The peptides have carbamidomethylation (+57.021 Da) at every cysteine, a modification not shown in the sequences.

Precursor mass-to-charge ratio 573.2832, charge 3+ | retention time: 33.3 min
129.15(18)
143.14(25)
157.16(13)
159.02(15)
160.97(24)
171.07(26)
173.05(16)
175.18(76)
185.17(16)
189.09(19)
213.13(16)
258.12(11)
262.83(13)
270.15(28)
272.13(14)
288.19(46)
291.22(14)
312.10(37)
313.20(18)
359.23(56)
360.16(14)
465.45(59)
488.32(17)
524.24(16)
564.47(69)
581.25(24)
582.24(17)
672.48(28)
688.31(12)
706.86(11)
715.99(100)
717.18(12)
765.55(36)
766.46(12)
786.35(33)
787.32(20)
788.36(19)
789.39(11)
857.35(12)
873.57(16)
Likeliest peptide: STVSSDPDAVRDAELR (highly likely)
Modifications: none; Precursor error: -0.0 ppm; Intensity explained: 44%; Bonds covered: 5 of 15; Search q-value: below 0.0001; Source protein: F420H(2)-dependent biliverdin reductase (MSMEI_3790, I7FNG8); Residues: 90-105; Protein's organism: Mycolicibacterium smegmatis; Measured neutral mass: 1716.828 Da; Stretches of unproven order: S1-T2, V3-S4, S5-D8, A9-D12, A13-L15
Marked peaks: 157.16 is y(1)-H2O+ | 171.07 is b(2)-H2O+ | 175.18 is y(1)+ | 189.09 is b(2)+ | 270.15 is b(3)-H2O+ or y(2)-H2O+ | 288.19 is y(2)+ or b(3)+ | 465.45 is y(8)++ | 488.32 is y(4)+ | 672.48 is y(12)++ | 706.86 is b(14)-H2O++ or y(13)-H2O++ | 715.99 is y(13)++ or b(14)++ | 765.55 is y(14)++

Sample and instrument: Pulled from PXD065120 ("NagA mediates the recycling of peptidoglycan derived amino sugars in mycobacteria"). The biological material was derived from Mycolicibacterium smegmatis. Conditions of this sample: material: whole cells; medium: Middlebrook 7H9; time: mid-exponential phase (OD600 0.8); genotype: wild type. The digesting enzyme was trypsin. Mass spectrometer: Orbitrap Fusion. MS2 resolution: low (0.5 m/z tolerance).